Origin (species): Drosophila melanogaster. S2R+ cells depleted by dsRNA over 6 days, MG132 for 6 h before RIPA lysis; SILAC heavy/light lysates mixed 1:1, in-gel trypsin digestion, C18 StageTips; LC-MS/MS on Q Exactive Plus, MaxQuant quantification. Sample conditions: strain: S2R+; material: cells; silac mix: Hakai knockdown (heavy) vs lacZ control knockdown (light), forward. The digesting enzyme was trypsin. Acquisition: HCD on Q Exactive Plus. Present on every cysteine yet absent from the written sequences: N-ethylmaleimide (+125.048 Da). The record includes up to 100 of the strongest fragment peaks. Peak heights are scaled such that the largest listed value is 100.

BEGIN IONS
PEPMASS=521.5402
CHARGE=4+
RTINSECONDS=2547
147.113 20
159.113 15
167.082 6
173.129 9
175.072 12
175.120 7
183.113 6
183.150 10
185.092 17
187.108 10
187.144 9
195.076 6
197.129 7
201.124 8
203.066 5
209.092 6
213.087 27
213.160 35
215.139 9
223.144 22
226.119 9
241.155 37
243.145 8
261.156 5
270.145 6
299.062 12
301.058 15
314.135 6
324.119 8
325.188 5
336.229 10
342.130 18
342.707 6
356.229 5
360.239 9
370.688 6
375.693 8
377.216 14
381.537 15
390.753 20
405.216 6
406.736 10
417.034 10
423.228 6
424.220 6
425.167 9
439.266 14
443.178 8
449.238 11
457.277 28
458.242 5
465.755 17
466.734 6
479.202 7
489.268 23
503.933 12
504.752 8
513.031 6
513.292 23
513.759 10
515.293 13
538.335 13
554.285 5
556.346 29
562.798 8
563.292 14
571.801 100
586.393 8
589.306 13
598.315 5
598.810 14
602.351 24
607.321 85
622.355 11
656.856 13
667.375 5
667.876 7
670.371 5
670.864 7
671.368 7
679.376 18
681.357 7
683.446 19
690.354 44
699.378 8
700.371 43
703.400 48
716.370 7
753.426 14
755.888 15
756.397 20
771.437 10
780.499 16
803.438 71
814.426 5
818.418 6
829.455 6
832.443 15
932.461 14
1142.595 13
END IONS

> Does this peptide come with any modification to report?
No.

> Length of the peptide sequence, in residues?
The peptide has 18 residues.

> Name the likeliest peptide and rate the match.
NKLTVQSVAPINHKEYNK
Confidence in the match: 0.99

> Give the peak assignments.
147.113 y(1), 261.156 y(2), 424.220 y(3), 681.357 y(5), 818.418 y(6), 932.461 y(7), 466.734 y(7)++, 1142.595 y(9), 571.801 y(9)++, 381.537 y(9)+++, 607.321 y(10)++, 405.216 y(10)+++, 656.856 y(11)++, 700.371 y(12)++, 243.145 b(2), 356.229 b(3), 457.277 b(4), 556.346 b(5), 342.707 b(6)++, 771.437 b(7), 562.798 y(9)-H2O++, 563.292 y(9)-NH3++, 598.315 y(10)-H2O++, 598.810 y(10)-NH3++, 755.888 y(13)-NH3++, 226.119 b(2)-NH3, 439.266 b(4)-H2O, 538.335 b(5)-H2O, 667.375 b(6)-NH3, 753.426 b(7)-H2O, 377.216 b(7)-H2O++, 325.188 internal-PIN, 756.397 y(13)-NH3++ M+1
Further peaks fit a co-eluting peptide: AM[+15.9949]M[+15.9949]LSTNPPPITKK (3+, m/z 520.94): 479.202 b(4), 586.393 y(5), 683.446 y(6), 780.499 y(7)